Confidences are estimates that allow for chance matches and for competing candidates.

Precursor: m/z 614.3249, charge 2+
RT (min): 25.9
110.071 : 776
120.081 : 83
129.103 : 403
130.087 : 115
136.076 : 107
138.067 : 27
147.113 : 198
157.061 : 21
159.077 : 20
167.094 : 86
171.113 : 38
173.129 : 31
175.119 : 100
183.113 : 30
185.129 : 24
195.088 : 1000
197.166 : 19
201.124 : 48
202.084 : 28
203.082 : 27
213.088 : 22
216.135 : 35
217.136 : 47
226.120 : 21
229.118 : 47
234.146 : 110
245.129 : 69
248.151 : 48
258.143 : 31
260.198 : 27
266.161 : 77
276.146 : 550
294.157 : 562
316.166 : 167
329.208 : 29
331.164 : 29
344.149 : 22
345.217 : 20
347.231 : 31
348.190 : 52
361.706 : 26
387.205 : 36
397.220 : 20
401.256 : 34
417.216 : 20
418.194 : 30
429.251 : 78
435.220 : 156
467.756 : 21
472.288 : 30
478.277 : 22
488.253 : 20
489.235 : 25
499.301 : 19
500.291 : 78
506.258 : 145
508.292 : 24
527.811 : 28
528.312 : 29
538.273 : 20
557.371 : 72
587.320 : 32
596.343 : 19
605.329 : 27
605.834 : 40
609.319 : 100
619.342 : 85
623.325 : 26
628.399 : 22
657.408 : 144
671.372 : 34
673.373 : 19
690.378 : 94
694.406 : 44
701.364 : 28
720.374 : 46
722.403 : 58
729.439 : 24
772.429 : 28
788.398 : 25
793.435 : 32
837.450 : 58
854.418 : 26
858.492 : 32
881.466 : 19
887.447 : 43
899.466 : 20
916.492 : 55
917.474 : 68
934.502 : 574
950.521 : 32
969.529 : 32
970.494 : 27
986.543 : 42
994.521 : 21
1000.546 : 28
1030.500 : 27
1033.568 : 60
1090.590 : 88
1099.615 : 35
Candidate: HGVPFALASNSK [99%]
Modifications: none
Mass error: -4.5 ppm
Explained intensity: 78%
Cleavages seen: 11 of 11
Measured neutral mass: 1226.635 Da
Stretches of unproven order: none
Ions assigned: 195.09 = b2, 110.07 = Imm-H, 934.50 = y9, 294.16 = b3, 276.15 = b3-H2O, 129.10 = y1-H2O, 147.11 = y1, 316.17 = int(PFA), 435.22 = y4, 506.26 = y5, 130.09 = y1-NH3, 234.15 = y2, 609.32 = b6, 690.38 = y7, 1090.59 = y11, 167.09 = a2, 619.34 = y6, 120.08 = Imm-F, 429.25 = int(PFAL), 500.29 = int(PFALA), 266.16 = a3, 245.13 = int(PF), 917.47 = y9-NH3, 1033.57 = y10, 722.40 = b7, 837.45 = y8, 916.49 = y9-H2O, 348.19 = y3, 217.14 = int(PF-CO), 694.41 = a7, 605.83 = prec-H2O^2 iso1, 216.14 = y2-H2O, 793.44 = b8, 587.32 = int(PFALAS), 418.19 = y4-NH3, 331.16 = y3-NH3, 202.08 = int(SN), 605.33 = prec-H2O^2, 361.71 = b7^2, 489.24 = y5-NH3, 185.13 = int(AL), 994.52 = b10, 467.76 = y9^2, 488.25 = y5-H2O, 159.08 = int(AS), 397.22 = b8^2, 538.27 = b5, 417.22 = y4-H2O

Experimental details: Proteolytic enzyme: trypsin. The technique used to fragment the peptides was HCD.